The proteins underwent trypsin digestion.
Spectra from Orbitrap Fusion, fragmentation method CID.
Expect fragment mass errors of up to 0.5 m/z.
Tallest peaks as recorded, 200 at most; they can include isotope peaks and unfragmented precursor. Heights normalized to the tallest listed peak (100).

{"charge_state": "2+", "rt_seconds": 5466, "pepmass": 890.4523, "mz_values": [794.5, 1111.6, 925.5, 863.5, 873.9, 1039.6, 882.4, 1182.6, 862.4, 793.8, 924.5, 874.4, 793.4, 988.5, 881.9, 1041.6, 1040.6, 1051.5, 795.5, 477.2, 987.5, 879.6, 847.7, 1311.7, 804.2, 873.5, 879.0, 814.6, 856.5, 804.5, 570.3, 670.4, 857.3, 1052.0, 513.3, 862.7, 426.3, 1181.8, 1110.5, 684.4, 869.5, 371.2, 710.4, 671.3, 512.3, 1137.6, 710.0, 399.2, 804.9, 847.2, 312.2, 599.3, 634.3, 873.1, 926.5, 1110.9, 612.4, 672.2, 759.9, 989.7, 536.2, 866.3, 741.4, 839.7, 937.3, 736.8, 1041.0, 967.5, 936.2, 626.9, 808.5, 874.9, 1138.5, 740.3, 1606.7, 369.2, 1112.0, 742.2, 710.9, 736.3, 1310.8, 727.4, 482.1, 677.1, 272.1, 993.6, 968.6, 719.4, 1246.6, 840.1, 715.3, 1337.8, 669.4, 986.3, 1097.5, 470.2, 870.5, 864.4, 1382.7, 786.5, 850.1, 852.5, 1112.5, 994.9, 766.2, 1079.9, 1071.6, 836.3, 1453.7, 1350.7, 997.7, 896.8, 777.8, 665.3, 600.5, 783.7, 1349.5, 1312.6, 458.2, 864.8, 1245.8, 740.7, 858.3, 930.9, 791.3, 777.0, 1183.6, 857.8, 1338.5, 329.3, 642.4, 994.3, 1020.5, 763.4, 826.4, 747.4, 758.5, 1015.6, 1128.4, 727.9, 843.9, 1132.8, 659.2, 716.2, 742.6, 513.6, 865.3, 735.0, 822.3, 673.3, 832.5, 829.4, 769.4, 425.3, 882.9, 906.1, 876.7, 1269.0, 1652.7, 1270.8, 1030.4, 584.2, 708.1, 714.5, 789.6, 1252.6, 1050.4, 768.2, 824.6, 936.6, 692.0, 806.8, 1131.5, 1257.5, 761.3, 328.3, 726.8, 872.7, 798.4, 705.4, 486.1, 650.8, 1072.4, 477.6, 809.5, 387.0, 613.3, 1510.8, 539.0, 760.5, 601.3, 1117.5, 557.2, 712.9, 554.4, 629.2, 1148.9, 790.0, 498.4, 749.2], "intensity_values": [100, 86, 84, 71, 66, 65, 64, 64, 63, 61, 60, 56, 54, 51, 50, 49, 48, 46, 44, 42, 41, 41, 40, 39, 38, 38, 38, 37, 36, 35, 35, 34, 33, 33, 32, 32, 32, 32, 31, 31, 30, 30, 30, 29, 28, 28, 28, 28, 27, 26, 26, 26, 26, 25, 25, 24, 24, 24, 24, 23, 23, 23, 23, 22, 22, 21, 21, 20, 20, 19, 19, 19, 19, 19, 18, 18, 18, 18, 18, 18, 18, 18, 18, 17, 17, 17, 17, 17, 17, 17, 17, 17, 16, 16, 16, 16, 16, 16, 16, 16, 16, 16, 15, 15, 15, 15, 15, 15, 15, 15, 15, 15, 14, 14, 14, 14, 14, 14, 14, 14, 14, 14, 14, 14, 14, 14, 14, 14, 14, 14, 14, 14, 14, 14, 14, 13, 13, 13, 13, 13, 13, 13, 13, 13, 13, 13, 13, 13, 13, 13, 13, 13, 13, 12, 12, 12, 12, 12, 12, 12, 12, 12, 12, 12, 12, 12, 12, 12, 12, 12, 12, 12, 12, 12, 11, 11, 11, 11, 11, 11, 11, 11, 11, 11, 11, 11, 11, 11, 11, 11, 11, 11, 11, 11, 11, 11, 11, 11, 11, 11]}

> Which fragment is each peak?
y2 = 312.2, y3 = 425.3, y4 = 512.3, y7 = 793.4, y8 = 924.5, y9 = 1039.6, y10 = 1110.5, y11 = 1181.8, y12 = 1310.8, b3 = 328.3, b4 = 399.2, b5 = 470.2, b6 = 599.3, b7 = 670.4, b8 = 741.4, b9 = 856.5, b10 = 987.5, a4 = 371.2, a7 = 642.4, y9 iso1 = 1040.6

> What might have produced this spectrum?
1. DIVAAEAADMPLASLHR, 99%

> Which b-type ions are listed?
b3, b4, b5, b6, b7, b8, b9 and b10.

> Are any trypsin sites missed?
No, none.

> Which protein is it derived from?
4-hydroxy-tetrahydrodipicolinate synthase (AB1Y20_006265, A0AB34J250), residues 266 to 282.

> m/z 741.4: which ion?
Identity of m/z 741.4: b8 - the first 8 residues (DIVAAEAA), charge 1+.